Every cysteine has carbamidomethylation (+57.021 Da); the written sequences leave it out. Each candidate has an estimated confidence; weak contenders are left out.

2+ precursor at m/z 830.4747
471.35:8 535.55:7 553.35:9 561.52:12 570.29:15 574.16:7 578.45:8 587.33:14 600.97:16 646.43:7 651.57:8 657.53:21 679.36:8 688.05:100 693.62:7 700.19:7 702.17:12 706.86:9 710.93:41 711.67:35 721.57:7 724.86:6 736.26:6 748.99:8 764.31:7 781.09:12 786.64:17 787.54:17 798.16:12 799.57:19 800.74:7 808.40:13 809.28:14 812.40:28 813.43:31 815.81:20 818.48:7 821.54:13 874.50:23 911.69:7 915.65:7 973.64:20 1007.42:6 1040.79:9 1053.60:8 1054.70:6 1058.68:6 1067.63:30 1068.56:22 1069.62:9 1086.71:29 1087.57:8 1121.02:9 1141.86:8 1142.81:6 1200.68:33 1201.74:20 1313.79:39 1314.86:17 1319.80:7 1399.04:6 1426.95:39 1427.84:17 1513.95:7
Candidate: GIDGFRLDVINLISK
Confidence: 99%
Theoretical neutral mass: 1658.9356 Da | Mass error: -0.4 ppm | Intensity explained: 43% | Backbone bonds with an ion: 9 of 14 | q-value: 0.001 | Protein match: Trehalose-6-phosphate hydrolase (treA, P39795) | Residues: 196-210 | Species: Bacillus subtilis | Residues whose order the peaks leave open: G1-D3, G4-R6, L7-D8
Labelled peaks: y7 (786.64), y12^2 (688.05), b6 (646.43), b8 (874.50), b9 (973.64), b10 (1086.71), b11 (1200.68), b11^2 (600.97), b12 (1313.79), b12^2 (657.53), b13 (1426.95), b14 (1513.95), a10 (1058.68), prec-H2O^2 (821.54), b10 13C (1087.57), b11 13C (1201.74), b12 13C (1314.86), b13 13C (1427.84)

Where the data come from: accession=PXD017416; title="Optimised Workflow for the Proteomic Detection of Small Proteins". Sample species: Bacillus subtilis subsp. subtilis str. 168. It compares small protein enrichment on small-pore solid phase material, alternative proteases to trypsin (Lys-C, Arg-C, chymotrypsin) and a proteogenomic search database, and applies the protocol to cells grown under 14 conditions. The peptides result from digestion with trypsin. MS/MS fragmentation: CID. Fragment m/z values are accurate only to about 0.5.